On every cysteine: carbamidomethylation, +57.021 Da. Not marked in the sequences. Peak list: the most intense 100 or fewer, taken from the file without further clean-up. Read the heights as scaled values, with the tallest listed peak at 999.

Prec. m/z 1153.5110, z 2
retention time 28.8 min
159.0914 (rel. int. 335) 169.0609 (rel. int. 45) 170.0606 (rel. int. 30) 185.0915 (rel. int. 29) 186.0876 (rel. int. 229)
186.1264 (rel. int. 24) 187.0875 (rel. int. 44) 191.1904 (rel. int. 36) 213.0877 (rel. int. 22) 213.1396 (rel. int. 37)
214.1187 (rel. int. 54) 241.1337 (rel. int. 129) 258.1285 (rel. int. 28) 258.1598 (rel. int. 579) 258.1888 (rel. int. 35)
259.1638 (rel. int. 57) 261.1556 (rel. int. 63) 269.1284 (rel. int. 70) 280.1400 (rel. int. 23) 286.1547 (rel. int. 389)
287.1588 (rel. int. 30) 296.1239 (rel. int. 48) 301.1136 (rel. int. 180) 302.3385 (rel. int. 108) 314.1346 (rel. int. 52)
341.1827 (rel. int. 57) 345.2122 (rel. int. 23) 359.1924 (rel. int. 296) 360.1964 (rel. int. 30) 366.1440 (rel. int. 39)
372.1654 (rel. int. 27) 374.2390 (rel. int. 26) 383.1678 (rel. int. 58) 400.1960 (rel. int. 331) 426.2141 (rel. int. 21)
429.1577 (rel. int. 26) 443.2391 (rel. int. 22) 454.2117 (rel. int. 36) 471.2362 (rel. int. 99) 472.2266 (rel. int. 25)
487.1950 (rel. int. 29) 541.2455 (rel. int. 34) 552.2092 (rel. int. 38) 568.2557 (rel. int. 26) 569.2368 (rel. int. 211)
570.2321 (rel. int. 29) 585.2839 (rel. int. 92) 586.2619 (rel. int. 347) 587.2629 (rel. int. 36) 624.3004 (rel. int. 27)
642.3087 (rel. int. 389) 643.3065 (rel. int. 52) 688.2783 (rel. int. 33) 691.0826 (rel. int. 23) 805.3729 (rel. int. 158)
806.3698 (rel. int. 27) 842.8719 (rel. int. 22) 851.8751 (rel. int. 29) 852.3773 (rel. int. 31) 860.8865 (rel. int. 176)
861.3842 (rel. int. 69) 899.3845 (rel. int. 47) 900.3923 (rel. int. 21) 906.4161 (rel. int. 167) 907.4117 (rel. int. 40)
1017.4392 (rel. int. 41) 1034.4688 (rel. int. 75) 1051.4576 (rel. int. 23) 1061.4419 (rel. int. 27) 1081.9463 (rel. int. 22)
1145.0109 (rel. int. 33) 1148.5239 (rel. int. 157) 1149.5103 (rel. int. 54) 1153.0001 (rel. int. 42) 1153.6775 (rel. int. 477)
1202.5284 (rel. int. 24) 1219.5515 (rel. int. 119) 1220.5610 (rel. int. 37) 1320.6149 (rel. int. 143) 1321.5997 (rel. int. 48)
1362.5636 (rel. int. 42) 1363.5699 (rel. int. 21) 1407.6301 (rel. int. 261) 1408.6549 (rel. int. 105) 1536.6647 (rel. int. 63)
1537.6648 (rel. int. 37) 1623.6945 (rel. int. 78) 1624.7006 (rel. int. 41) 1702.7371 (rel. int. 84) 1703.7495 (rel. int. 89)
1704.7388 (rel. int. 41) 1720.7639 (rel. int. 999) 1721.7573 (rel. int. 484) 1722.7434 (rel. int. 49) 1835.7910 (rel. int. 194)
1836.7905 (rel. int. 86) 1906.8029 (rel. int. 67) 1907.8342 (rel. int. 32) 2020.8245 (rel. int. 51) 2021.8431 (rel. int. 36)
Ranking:
* WVNADPSESTANQTYGPEPDK (high)
Formula: C99H144N26O38
Calculated mass: 2305.0135 Da
Precursor mass error: -2.6 ppm
Matched intensity: 80%
Bond coverage: 16 of 20
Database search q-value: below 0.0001
Residues the ladder does not order: W1-V2, P17-E18, P19-K21
Peaks accounted for:
359.1924 → y3
585.2839 → y5
642.3087 → y6
805.3729 → y7
906.4161 → y8
1034.4688 → y9
1148.5239 → y10
1219.5515 → y11
1320.6149 → y12
1407.6301 → y13
1536.6647 → y14
1623.6945 → y15
1720.7639 → y16
860.8865 → y16^2
1835.7910 → y17
1906.8029 → y18
286.1547 → b2
400.1960 → b3
471.2362 → b4
586.2619 → b5
899.3845 → b8
341.1827 → y3-H2O
624.3004 → y6-H2O
1017.4392 → y9-NH3
1202.5284 → y11-NH3
1702.7371 → y16-H2O
851.8751 → y16-H2O^2
1051.4576 → y20-H2O^2
383.1678 → b3-NH3
454.2117 → b4-NH3
568.2557 → b5-H2O
569.2368 → b5-NH3
258.1598 → a2
443.2391 → a4
1145.0109 → p-NH3^2
185.0915 → int(PS)
186.0876 → int(NA)
213.0877 → int(DP)
214.1187 → int(VN)
296.1239 → int(PSE-H2O)
301.1136 → int(NAD)
314.1346 → int(PSE)
429.1577 → int(DPSE)
159.0914 → imm. W
259.1638 → a2 iso1
287.1588 → b2 iso1
360.1964 → y3 iso1
587.2629 → b5 iso1
643.3065 → y6 iso1
806.3698 → y7 iso1
852.3773 → y16-H2O^2 iso1
861.3842 → y16^2 iso1
900.3923 → b8 iso1
907.4117 → y8 iso1
1220.5610 → y11 iso1
1537.6648 → y14 iso1
1624.7006 → y15 iso1
1703.7495 → y16-H2O iso1
1704.7388 → y16-H2O iso2
1721.7573 → y16 iso1
1836.7905 → y17 iso1

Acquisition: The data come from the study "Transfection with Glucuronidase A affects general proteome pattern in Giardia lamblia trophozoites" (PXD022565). Organism of origin: Giardia duodenalis assemblage B. Experimental condition: strain: WBC6; material: trophozoites; genotype: wild type (untransfected); medium: modified TYI-S-33. The digestion used trypsin. Instrument used: Q Exactive HF. Fragmentation used: HCD.